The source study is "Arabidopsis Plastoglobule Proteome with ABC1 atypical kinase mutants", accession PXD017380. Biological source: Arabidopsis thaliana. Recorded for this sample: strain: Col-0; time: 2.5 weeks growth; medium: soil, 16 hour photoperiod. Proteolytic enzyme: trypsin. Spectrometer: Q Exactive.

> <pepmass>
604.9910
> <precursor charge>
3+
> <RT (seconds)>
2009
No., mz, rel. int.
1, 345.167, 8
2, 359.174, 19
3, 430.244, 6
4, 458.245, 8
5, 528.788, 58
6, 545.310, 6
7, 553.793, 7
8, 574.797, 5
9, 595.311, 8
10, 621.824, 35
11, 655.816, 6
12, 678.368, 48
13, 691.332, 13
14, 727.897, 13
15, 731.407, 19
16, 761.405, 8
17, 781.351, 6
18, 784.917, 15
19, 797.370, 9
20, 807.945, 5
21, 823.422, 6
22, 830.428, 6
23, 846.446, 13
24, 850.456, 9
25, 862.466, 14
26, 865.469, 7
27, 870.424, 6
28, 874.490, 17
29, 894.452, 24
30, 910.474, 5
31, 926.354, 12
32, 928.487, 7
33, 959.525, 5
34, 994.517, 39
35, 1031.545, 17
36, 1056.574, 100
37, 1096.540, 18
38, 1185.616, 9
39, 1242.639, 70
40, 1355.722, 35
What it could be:
* IMNVLGEPIDERGEIK [0.99]
Mods: none
Molecular formula: C78H133N21O26S
Theoretical neutral mass: 1811.9451 Da
Precursor error: +3.3 ppm
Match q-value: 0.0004
Measured neutral mass: 1811.951 Da
Fragment annotation: y6 at 731.407, y7 at 846.446, y8 at 959.525, y9 at 1056.574, y9 2+ at 528.788, y10 at 1185.616, y11 at 1242.639, y11 2+ at 621.824, y12 at 1355.722, y12 2+ at 678.368, y13 2+ at 727.897, y14 2+ at 784.917, b3 at 359.174, b4 at 458.245